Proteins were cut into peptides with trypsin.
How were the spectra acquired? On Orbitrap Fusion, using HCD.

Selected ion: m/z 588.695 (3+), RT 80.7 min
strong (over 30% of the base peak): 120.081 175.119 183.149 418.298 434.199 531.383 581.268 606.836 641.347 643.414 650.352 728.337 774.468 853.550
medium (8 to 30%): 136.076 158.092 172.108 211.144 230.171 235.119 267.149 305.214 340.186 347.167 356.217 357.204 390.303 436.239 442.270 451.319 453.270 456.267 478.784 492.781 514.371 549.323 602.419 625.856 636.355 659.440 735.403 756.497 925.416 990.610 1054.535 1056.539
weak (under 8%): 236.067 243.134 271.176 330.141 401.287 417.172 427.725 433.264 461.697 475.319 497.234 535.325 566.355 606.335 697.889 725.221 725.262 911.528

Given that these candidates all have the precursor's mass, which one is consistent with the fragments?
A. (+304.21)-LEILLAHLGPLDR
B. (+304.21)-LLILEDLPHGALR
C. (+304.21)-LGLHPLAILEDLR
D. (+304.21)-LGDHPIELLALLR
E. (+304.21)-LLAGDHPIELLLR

(E)
The b and y ions that match come to 2 for A, 3 for B, 3 for C, 4 for D and 15 for E.

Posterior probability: 0.99
Fragment matches: 175.119 -> y1+; 401.287 -> y3+; 514.371 -> y4+; 643.414 -> y5+; 756.497 -> y6+; 853.550 -> y7+; 990.610 -> y8+; 418.298 -> b1+; 531.383 -> b2+; 602.419 -> b3+; 659.440 -> b4+; 774.468 -> b5+; 911.528 -> b6+; 456.267 -> b6++; 625.856 -> b9++; 158.092 -> y1-NH3+; 271.176 -> y2-NH3+; 390.303 -> a1+; 340.186 -> internal PIE; 356.217 -> internal IEL; 453.270 -> internal PIEL; 566.355 -> internal PIELL; 305.214 -> intact tag